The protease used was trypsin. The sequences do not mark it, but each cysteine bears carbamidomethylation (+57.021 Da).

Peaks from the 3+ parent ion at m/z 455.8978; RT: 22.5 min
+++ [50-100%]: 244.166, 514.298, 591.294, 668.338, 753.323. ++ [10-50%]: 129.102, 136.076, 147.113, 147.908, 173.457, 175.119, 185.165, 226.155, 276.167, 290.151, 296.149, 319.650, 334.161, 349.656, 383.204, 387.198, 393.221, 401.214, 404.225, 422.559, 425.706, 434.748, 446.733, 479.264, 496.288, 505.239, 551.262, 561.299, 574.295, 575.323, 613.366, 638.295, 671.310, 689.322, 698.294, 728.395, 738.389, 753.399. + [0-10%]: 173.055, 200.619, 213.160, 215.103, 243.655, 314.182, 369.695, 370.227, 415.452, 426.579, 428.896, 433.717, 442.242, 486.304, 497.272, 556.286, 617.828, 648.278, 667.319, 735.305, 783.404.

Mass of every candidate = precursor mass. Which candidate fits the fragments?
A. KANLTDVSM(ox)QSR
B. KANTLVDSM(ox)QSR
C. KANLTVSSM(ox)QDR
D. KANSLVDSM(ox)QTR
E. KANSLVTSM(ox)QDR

KANSLVDSM(ox)QTR, listed as D. b and y ions with a match: 2 for A, 2 for B, 3 for C, 12 for D and 7 for E.

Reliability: confident
Fragment assignments: 175.12 y1+ | 276.17 y2+ | 314.18 b3+ | 319.65 y5++ | 383.20 b4-H2O+ | 387.20 y3-NH3+ | 401.21 b4+ | 404.23 y3+ | 486.30 a5+ | 496.29 b5-H2O+ | 497.27 b5-NH3+ | 514.30 b5+ | 551.26 y4+ | 574.30 y5-CH4SO+ | 613.37 b6+ | 638.30 y5+ | 689.32 y6-CH4SO+ | 728.40 b7+ | 735.31 y6-H2O+ | 753.32 y6+